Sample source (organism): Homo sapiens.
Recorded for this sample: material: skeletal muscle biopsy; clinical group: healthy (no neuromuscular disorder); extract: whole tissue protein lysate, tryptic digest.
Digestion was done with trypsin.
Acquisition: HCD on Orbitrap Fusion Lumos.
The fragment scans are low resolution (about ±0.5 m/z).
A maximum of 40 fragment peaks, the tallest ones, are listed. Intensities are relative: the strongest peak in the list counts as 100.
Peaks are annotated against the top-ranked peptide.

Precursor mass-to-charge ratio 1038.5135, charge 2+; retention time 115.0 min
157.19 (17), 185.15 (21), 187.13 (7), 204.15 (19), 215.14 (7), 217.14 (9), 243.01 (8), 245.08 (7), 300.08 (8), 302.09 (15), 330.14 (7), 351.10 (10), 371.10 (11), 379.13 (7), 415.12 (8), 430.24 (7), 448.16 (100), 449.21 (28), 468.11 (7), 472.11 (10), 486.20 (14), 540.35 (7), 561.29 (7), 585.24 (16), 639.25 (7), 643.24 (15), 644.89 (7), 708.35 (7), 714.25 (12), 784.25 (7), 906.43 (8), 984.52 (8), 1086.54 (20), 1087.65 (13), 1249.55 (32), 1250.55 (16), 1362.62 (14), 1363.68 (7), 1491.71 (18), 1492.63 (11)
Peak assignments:
157.19 a2
185.15 b2
187.13 y2-NH3
204.15 y2
351.10 y3
371.10 b4
430.24 y4-H2O
448.16 y4
449.21 y4+i
468.11 b5-H2O
486.20 b5
561.29 y5
585.24 b6
708.35 y6
714.25 b7
1086.54 y9
1087.65 y9+i
1249.55 y10
1250.55 y10+i
1362.62 y11
1363.68 y11+i
1491.71 y12
1492.63 y12+i
Candidates:
#1 ALADDVELYCFQFLPFGK 99%
Modified residues: none
Molecular formula: C99H142N20O27S
Precursor mass error: +2.4 ppm
Protein's organism: Homo sapiens
Stretches of unproven order: A1-L2, A3-D4, C10-Q12, G17-K18